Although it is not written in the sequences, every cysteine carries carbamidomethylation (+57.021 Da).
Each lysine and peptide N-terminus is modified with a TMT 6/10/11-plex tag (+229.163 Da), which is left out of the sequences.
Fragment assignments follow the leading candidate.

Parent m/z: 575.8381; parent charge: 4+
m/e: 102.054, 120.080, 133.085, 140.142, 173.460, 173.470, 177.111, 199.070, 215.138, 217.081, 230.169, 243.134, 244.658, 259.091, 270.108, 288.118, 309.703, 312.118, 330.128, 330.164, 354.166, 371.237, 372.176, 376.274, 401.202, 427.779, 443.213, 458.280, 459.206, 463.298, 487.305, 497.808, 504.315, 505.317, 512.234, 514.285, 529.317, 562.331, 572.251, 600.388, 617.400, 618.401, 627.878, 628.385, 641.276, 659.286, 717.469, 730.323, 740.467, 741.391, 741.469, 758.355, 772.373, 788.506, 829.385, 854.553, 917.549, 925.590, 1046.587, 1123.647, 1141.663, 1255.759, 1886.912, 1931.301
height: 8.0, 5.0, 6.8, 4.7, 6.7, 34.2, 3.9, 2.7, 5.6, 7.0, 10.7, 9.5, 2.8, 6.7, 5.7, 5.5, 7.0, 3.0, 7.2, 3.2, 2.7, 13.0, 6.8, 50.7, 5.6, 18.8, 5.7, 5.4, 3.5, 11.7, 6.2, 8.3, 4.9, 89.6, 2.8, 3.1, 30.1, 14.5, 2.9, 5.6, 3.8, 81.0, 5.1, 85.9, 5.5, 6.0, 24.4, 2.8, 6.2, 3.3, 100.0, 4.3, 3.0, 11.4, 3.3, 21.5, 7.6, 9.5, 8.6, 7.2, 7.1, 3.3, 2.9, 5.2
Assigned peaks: 376.274 y1 +K, 505.317 y2 +E, 618.401 y3 +I, 309.703 y3 2+, 717.469 y4 +V, 788.506 y5 +A, 917.549 y6 +E, 1046.587 y7 +E, 458.280 b2 +EV, 529.317 b3 +A, 628.385 b4 +V, 741.469 b5 +L, 854.553 b6 +I, 925.590 b7 +A, 1141.663 b9 +SE, 487.305 y2-H2O, 600.388 y3-H2O, 1123.647 b9-H2O, 199.070 internal SE-H2O, 215.138 internal EI-CO, 217.081 internal SE, 243.134 internal EI, 259.091 internal EE, 270.108 internal ASE-H2O, 288.118 internal ASE, 312.118 internal EEA-H2O, 330.128 internal EEA, 330.164 internal SEI, 354.166 internal EIE-H2O, 372.176 internal EIE, 401.202 internal IASE, 443.213 internal IEEA, 459.206 internal SEIE, 102.054 imm E, 230.169 whole tag
Rank 1: EVAVLIASEIEEAVIEK (confidence 0.99)
Calculated monoisotopic mass: 2299.3292 Da
Share of listed intensity explained: 77%
Bonds covered: 14 of 16
Neutral mass: 2299.323 Da

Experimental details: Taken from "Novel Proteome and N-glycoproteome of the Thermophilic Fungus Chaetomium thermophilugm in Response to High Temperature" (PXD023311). The sample originates from Thermochaetoides thermophila. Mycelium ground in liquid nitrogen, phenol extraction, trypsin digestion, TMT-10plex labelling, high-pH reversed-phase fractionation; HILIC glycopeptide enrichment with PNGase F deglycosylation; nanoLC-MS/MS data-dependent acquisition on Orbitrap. The sample: strain: CGMCC 3.17990; material: mycelium; medium: CCM medium; time: 3 days growth; temperature: 30, 50 and 55 °C mixed in one TMT set; fraction: 10. Enzyme used for proteolysis: trypsin. Spectra were acquired by HCD fragmentation; the instrument was Q Exactive Plus.